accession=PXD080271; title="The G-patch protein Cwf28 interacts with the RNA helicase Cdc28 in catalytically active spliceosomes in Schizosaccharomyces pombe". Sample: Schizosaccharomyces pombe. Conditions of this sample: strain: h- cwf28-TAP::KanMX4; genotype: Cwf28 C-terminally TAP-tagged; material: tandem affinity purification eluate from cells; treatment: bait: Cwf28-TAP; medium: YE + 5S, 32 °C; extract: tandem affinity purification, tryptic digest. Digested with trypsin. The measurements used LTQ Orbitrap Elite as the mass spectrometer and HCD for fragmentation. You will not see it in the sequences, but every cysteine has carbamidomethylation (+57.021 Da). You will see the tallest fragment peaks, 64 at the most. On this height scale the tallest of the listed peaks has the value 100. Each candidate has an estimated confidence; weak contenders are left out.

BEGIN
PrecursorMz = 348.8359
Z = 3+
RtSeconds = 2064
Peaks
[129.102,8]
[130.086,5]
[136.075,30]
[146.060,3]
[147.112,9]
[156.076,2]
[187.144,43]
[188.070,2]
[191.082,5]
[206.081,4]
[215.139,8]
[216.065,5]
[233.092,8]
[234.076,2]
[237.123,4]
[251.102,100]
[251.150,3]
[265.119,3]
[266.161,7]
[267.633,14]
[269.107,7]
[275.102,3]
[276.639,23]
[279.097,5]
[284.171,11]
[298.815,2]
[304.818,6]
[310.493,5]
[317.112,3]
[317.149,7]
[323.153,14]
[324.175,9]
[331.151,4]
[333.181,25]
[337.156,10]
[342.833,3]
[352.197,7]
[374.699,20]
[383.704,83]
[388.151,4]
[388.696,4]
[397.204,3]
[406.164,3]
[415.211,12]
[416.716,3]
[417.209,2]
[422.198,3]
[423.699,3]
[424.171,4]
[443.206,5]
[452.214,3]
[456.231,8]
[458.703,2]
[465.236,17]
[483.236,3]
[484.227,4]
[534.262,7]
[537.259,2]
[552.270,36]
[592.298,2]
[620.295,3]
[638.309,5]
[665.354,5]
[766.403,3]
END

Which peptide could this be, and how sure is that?
DYTIHMHK
Conf.: 99%
Not ruled out: -

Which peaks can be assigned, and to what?
147.112	y1
284.171	y2
415.211	y3
552.270	y4
276.639	y4^2
665.354	y5
333.181	y5^2
766.403	y6
383.704	y6^2
465.236	y7^2
310.493	y7^3
279.097	b2
129.102	y1-H2O
130.086	y1-NH3
266.161	y2-H2O
397.204	y3-H2O
534.262	y4-H2O
374.699	y6-H2O^2
456.231	y7-H2O^2
251.102	a2
342.833	p-H2O^3
187.144	int. TI-CO
215.139	int. TI
237.123	int. YT-CO
251.150	int. IH
265.119	int. YT
269.107	int. HM
352.197	int. TIH
406.164	int. HMH
483.236	int. TIHM
136.075	Imm-Y